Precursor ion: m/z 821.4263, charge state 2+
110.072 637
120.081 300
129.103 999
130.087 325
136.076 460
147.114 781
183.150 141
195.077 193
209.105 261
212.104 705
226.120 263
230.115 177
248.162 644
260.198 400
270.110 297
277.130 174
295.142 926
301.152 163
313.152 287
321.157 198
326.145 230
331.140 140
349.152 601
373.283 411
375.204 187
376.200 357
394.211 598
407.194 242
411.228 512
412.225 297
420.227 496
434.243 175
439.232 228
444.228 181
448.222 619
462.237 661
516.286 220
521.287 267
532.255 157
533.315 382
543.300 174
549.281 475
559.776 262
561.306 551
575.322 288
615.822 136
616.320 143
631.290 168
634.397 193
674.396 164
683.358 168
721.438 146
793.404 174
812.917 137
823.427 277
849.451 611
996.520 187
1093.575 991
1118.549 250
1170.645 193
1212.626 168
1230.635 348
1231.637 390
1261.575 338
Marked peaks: 147.114 y1, 248.162 y2, 411.228 y3, 849.451 y7, 996.520 y8, 1093.575 y9, 1230.635 y10, 615.822 y10++, 212.104 b2, 313.152 b3, 412.225 b4, 549.281 b5, 793.404 b7, 1118.549 b10, 559.776 b10++, 1231.637 b11, 616.320 b11++, 129.103 y1-H2O, 130.087 y1-NH3, 1212.626 y10-H2O, 195.077 b2-NH3, 295.142 b3-H2O, 394.211 b4-H2O, 532.255 b5-NH3, 521.287 a5, 812.917 prec-NH3++, 439.232 int PNNI, 683.358 int PFPNNI, 110.072 imm(H), 120.081 imm(F), 136.076 imm(Y)
Proposed peptides:
1. NPTVHPFPNNIYTK	firm, 99%
Modified residues: none | Molecular formula: C76H112N20O21 | Monoisotopic mass: 1640.8311 Da | Precursor error: +4.2 ppm | Matched intensity: 57% | Protein's organism: Candida albicans | Stretches of unproven order: N1-P2, P8-N10

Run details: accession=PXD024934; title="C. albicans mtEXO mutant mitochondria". Material from Candida albicans was analysed. Experimental condition: material: isolated mitochondria; extract: FASP trypsin digest. The proteins underwent trypsin digestion. Precursors were fragmented using HCD; instrument: LTQ Orbitrap Elite.